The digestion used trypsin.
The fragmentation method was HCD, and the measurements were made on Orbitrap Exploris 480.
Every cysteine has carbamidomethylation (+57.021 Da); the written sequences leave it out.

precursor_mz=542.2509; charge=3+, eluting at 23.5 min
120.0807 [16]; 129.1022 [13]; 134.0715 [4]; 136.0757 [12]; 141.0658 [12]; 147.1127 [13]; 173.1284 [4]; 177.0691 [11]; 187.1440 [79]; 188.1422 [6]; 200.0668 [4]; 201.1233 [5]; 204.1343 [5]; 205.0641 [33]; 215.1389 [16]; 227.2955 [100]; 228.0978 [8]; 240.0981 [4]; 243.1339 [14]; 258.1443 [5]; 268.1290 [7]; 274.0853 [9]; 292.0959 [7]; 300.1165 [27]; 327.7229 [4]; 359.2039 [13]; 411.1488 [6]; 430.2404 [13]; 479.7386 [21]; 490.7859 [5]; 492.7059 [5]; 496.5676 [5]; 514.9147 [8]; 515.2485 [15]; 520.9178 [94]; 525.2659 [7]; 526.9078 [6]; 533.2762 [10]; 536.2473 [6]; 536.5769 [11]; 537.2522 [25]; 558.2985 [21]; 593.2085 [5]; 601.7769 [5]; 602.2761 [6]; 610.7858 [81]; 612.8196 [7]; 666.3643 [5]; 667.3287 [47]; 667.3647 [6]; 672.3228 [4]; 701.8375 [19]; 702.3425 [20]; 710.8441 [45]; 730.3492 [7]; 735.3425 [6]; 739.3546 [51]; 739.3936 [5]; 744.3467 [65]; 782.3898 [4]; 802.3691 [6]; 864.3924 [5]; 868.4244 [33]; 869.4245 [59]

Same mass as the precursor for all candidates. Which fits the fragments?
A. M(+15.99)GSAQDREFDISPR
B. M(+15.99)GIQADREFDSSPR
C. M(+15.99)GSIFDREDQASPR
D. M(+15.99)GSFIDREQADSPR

C
Matched b and y ions: 6 for A, 4 for B, 12 for C and 9 for D.

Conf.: 99%
Assignments: immonium F = 120.0807, b2-CH4SO = 141.0658, a2 = 177.0691, b2 = 205.0641, b3-CH4SO = 228.0978, internal GSI = 258.1443, b3-H2O = 274.0853, b3 = 292.0959, y3 = 359.2039, y4 = 430.2404, y8 2+ = 479.7386, precursor-CH4SO 3+ = 520.9178, precursor-H2O 3+ = 536.2473, precursor-NH3 3+ = 536.5769, y9 2+ = 537.2522, y5 = 558.2985, y10-H2O 2+ = 601.7769, y10-NH3 2+ = 602.2761, y10 2+ = 610.7858, y11 2+ = 667.3287, y12-H2O 2+ = 701.8375, y12-H2O 2+ M+1 = 702.3425, y12 2+ = 710.8441, y13-H2O 2+ = 730.3492, y13 2+ = 739.3546, y7 = 802.3691